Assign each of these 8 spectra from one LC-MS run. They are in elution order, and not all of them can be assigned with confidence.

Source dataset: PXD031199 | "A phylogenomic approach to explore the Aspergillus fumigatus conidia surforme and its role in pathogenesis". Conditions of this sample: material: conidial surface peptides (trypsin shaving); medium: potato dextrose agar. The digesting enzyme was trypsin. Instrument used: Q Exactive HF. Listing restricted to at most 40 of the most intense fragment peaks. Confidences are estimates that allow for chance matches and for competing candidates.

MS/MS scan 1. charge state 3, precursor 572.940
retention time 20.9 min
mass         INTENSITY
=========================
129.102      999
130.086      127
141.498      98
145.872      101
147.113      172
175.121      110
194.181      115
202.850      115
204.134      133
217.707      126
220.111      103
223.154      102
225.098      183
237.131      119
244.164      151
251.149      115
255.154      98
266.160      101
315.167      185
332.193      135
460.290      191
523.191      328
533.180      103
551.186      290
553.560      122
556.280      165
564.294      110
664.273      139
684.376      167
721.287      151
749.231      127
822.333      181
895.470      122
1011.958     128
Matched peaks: 147.113 -> y(1); 204.134 -> y(2); 332.193 -> y(3); 460.290 -> y(4); 684.376 -> y(6); 895.470 -> y(8); 551.186 -> b(6); 664.273 -> b(7); 721.287 -> b(8); 822.333 -> b(9); 129.102 -> y(1)-H2O; 130.086 -> y(1)-NH3; 315.167 -> y(3)-NH3; 533.180 -> b(6)-H2O; 523.191 -> a(6)
Top hit: D[Dehydrated]DGGSHIGTPNSHKQGK
Confidence in the match: very low, 35%
Other contenders: DD[Dehydrated]GGSHIGTPNSHKQGK - very low, 35%; DDGGS[Dehydrated]HIGTPNSHKQGK - very low, 10%
The fragments leave the site open.

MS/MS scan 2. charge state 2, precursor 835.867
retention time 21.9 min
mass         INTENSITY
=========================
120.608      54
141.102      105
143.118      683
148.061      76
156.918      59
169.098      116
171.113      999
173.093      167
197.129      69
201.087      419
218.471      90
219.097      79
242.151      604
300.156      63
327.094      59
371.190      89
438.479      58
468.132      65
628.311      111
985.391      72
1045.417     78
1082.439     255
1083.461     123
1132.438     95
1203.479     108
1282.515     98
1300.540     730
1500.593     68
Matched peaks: 148.061 -> y(1); 219.097 -> y(2); 1045.417 -> y(11); 1132.438 -> y(12); 1203.479 -> y(13); 1300.540 -> y(14); 1500.593 -> y(16); 171.113 -> b(2); 242.151 -> b(3); 371.190 -> b(4); 201.087 -> y(2)-H2O; 1282.515 -> y(14)-H2O; 143.118 -> a(2); 141.102 -> PA-CO internal; 169.098 -> PA internal; 300.156 -> VAE internal
Top hit: AVAEPASTRD[Dehydrated]GAGDGDAE
Confidence in the match: very low, 10%
Other contenders: AVAEPASTRDGAGDGD[Dehydrated]AE - very low, 10%; AVAEPASTRDGAGD[Dehydrated]GDAE - very low, 10%; AVAEPAST[Dehydrated]RDGAGDGDAE - very low, 5%
The fragments leave the site open.

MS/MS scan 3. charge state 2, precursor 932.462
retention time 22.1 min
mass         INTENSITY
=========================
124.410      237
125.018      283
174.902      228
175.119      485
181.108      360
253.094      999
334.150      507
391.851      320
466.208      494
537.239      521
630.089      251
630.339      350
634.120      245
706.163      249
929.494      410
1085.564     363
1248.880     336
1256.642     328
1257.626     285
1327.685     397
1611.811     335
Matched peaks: 175.119 -> y(1); 630.339 -> y(6); 929.494 -> y(9); 1085.564 -> y(11); 1256.642 -> y(13); 1327.685 -> y(14); 1611.811 -> y(17); 253.094 -> b(2); 466.208 -> b(4); 537.239 -> b(5); 334.150 -> b(3)-H2O
Top hit: HDVNAAGNGVGNKGNANVR
Confidence in the match: fairly high, 90%
Elemental formula: C74H122N30O27
Share of listed intensity explained: 65%
Cleavages seen: 8 of 18

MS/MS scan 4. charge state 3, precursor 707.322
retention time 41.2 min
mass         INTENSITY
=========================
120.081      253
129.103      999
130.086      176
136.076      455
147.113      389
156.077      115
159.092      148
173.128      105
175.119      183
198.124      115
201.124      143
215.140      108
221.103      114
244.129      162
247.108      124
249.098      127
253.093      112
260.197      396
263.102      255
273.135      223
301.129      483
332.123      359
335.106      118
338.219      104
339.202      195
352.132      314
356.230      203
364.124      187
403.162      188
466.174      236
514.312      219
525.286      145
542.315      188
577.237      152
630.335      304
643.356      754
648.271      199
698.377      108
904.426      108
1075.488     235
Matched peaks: 147.113 -> y(1); 260.197 -> y(2); 698.377 -> y(6); 263.102 -> b(2); 129.103 -> y(1)-H2O; 130.086 -> y(1)-NH3; 332.123 -> b(3)-H2O; 403.162 -> b(4)-H2O; 136.076 -> imm(Y)
Top hit: [Formyl]-YASAVEDHYKDDHSVDIK
Confidence in the match: low, 40%

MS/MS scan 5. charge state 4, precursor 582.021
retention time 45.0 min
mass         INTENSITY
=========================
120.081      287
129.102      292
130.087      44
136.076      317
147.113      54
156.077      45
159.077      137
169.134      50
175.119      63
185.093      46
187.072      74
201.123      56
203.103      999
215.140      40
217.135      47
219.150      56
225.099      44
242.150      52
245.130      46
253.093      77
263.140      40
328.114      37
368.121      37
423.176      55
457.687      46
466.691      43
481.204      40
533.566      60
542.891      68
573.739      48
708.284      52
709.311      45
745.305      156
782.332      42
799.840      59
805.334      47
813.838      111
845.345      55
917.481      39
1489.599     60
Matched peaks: 203.103 -> y(2); 187.072 -> b(2); 708.284 -> b(6); 845.345 -> b(7); 423.176 -> b(7)++; 466.691 -> b(8)++; 573.739 -> b(10)++; 1489.599 -> b(13); 745.305 -> b(13)++; 813.838 -> b(14)++; 542.891 -> b(14)+++; 185.093 -> y(2)-H2O; 457.687 -> b(8)-H2O++; 159.077 -> a(2); 225.099 -> HS internal; 242.150 -> LQ internal; 253.093 -> DH internal; 368.121 -> DDH internal; 481.204 -> IDDH internal; 136.076 -> imm(Y)
Top hit: DAYKDDHSVDIDDHILQAAPS
Confidence in the match: fairly high, 90%
Elemental formula: C99H149N27O38
Share of listed intensity explained: 63%
Cleavages seen: 8 of 20

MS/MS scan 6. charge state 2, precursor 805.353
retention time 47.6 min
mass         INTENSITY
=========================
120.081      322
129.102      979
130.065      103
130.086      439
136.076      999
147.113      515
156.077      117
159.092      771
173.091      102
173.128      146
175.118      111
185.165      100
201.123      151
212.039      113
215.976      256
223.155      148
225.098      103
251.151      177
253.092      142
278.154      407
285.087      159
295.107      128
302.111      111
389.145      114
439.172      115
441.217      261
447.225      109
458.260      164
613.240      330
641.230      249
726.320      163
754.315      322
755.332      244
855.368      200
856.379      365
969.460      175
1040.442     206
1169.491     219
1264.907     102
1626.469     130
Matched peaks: 147.113 -> y(1); 278.154 -> y(2); 441.217 -> y(3); 755.332 -> y(6); 856.379 -> y(7); 969.460 -> y(8); 389.145 -> b(3); 641.230 -> b(5); 754.315 -> b(6); 855.368 -> b(7); 1040.442 -> b(9); 1169.491 -> b(10); 129.102 -> y(1)-H2O; 130.086 -> y(1)-NH3; 613.240 -> a(5); 726.320 -> a(6); 223.155 -> HL-CO internal; 225.098 -> DH-CO internal; 251.151 -> HL internal; 253.092 -> DH internal; 302.111 -> DW internal; 439.172 -> WDH internal; 136.076 -> imm(Y); 159.092 -> imm(W)
Top hit: SDWDHLTGQEYMK
Confidence in the match: high, 99%
Elemental formula: C70H100N18O24S
Share of listed intensity explained: 77%
Cleavages seen: 8 of 12

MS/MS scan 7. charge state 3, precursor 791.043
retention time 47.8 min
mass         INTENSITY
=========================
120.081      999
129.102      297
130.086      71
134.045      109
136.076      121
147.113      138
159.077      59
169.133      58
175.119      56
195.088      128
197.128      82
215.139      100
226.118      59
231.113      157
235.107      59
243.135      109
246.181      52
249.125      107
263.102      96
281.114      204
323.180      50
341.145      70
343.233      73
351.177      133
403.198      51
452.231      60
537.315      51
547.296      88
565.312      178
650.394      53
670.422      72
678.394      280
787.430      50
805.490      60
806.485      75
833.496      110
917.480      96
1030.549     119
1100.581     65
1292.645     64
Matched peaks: 134.045 -> y(1); 281.114 -> y(2); 195.088 -> b(2); 351.177 -> b(4); 452.231 -> b(5); 565.312 -> b(6); 678.394 -> b(7); 806.485 -> b(8); 263.102 -> y(2)-H2O; 547.296 -> b(6)-H2O; 323.180 -> a(4); 537.315 -> a(6); 159.077 -> SA internal; 197.128 -> TL-H2O internal; 215.139 -> TL internal; 243.135 -> EI internal; 120.081 -> imm(F)
Top hit: HGGVTLIKGPSGNDGGNSAEIEFD
Confidence in the match: fairly high, 90%
Elemental formula: C100H155N29O38
Share of listed intensity explained: 58%
Cleavages seen: 8 of 23

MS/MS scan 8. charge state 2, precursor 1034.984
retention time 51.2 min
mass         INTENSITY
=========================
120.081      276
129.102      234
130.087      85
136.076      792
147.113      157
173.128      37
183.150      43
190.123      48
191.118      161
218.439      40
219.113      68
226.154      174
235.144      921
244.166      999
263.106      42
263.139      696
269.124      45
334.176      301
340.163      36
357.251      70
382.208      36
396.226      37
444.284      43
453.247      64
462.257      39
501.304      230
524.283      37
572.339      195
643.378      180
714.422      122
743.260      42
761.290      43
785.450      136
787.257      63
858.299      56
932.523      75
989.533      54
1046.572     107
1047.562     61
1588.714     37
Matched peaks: 147.113 -> y(1); 244.166 -> y(2); 357.251 -> y(3); 444.284 -> y(4); 501.304 -> y(5); 572.339 -> y(6); 643.378 -> y(7); 714.422 -> y(8); 785.450 -> y(9); 932.523 -> y(10); 989.533 -> y(11); 1046.572 -> y(12); 1588.714 -> y(17); 263.139 -> b(2); 334.176 -> b(3); 129.102 -> y(1)-H2O; 130.087 -> y(1)-NH3; 226.154 -> y(2)-H2O; 235.144 -> a(2); 191.118 -> AF-CO internal; 219.113 -> AF internal; 120.081 -> imm(F); 136.076 -> imm(Y)
Top hit: YVAFD[Dehydrated]DDTNGGFAAAAGSIPK
Confidence in the match: very low, 25%
Other contenders: YVAFDD[Dehydrated]DTNGGFAAAAGSIPK - very low, 25%; YVAFDDD[Dehydrated]TNGGFAAAAGSIPK - very low, 20%; YVAFDDDT[Dehydrated]NGGFAAAAGSIPK - very low, 15%
The fragments leave the site open.